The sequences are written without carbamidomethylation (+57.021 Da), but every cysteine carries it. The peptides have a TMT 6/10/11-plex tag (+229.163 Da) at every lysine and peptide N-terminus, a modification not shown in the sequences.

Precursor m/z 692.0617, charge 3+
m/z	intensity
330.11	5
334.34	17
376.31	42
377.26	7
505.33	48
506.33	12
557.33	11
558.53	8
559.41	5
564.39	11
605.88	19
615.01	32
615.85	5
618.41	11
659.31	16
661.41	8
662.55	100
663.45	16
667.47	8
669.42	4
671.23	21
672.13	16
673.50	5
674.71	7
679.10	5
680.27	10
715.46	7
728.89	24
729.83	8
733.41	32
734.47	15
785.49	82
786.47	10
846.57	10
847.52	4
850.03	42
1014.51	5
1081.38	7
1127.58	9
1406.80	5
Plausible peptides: {"LQAEVEDLTIDLEK": 0.99}
PTMs: only the fixed ones
Error: +1.0 ppm
Explained intensity: 75%
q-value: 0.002
From protein: Putative uncharacterized protein MYH16 (MYH16, Q9H6N6)
Location: 584-597
Organism: Homo sapiens
Order not shown by the fragments: L1-D7
Identified fragments: 376.31 -> y1; 377.26 -> y1 iso1; 505.33 -> y2; 506.33 -> y2 iso1; 564.39 -> b8²⁺; 605.88 -> b9-H2O²⁺; 615.01 -> b9²⁺; 618.41 -> y3; 662.55 -> b10-H2O²⁺; 671.23 -> b10²⁺ or b4; 715.46 -> y4-H2O; 728.89 -> b11²⁺; 733.41 -> y4; 734.47 -> y4 iso1; 785.49 -> b12²⁺; 846.57 -> y5; 847.52 -> y5 iso1; 850.03 -> b13²⁺; 1014.51 -> b7; 1127.58 -> b8

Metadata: In terms of species, the sample is from Homo sapiens. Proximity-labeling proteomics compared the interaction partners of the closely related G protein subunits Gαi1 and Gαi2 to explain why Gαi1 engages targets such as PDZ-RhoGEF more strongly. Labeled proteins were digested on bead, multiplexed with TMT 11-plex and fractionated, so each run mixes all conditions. enzyme=trypsin. Run on Orbitrap Fusion, fragmented with CID. Fragment tolerance: 0.5 m/z.